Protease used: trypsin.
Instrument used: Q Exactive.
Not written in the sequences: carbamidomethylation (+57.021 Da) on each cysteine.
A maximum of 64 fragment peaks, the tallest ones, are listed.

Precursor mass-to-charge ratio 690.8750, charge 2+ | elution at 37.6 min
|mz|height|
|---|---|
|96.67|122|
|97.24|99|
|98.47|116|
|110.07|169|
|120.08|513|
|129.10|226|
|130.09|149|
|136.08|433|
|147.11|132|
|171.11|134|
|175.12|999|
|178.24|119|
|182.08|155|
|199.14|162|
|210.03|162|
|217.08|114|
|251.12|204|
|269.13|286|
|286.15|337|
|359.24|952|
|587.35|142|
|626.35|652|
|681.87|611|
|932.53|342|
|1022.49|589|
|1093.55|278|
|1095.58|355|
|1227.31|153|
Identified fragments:
120.08,immonium F
136.08,immonium Y
175.12,y1
269.13,b2-NH3
286.15,b2
359.24,y3
587.35,y5
626.35,y10++
681.87,p-H2O++
932.53,y8
1022.49,b8
1093.55,b9
1095.58,y9
Peptide call: ERYPTFIDALR
Confidence: 99%
Next best: -
Modifications: none; Calculated monoisotopic mass: 1379.7197 Da; Explained intensity: 75%; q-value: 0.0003; Observed mass: 1379.735 Da; Order taken from the database: P4-F6, I7-D8